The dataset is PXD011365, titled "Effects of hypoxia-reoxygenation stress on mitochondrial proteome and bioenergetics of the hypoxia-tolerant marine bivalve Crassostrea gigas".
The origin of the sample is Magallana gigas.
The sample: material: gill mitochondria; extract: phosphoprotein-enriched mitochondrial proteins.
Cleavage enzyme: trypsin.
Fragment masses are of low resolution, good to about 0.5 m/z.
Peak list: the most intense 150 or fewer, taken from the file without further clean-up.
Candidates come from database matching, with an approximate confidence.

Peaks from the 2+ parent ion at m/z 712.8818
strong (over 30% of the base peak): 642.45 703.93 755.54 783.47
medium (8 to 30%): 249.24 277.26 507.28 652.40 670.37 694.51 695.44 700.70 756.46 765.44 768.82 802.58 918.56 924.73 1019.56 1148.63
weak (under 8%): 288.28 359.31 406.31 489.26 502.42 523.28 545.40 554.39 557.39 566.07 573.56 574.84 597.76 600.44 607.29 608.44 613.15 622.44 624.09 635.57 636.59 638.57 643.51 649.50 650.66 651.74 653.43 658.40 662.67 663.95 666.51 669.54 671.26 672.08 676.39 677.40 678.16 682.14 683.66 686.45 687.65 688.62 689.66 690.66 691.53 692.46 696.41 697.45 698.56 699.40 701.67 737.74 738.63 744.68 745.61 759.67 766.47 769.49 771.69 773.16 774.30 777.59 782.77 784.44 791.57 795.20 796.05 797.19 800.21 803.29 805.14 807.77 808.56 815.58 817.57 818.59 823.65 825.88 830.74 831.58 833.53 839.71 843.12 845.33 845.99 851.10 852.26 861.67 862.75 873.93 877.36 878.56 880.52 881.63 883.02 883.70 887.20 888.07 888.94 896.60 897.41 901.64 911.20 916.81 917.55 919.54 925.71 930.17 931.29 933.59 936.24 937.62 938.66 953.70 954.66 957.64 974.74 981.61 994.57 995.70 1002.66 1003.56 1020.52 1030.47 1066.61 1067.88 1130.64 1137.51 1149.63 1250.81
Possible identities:
- YLETYLPWAIR: 99%
Modified residues: none | Formula: C70H101N15O17 | Monoisotopic mass: 1423.7500 Da | Bonds covered: 8 of 10 | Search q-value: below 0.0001 | Stretches of unproven order: Y1-L2, I10-R11
Labelled peaks: 249.24 a2; 277.26 b2; 288.28 y2; 359.31 y3; 406.31 b3; 489.26 b4-18; 507.28 b4; 545.40 y4; 642.45 y5; 643.51 y5 M+1; 652.40 b5-18; 653.43 b5-18 M+1; 670.37 b5; 671.26 b5 M+1; 703.93 parent-18^2; 755.54 y6; 756.46 y6 M+1; 765.44 b6-18; 766.47 b6-18 M+1; 783.47 b6; 784.44 b6 M+1; 880.52 b7; 918.56 y7; 919.54 y7 M+1; 1019.56 y8; 1020.52 y8 M+1; 1066.61 b8; 1130.64 y9-18; 1148.63 y9; 1149.63 y9 M+1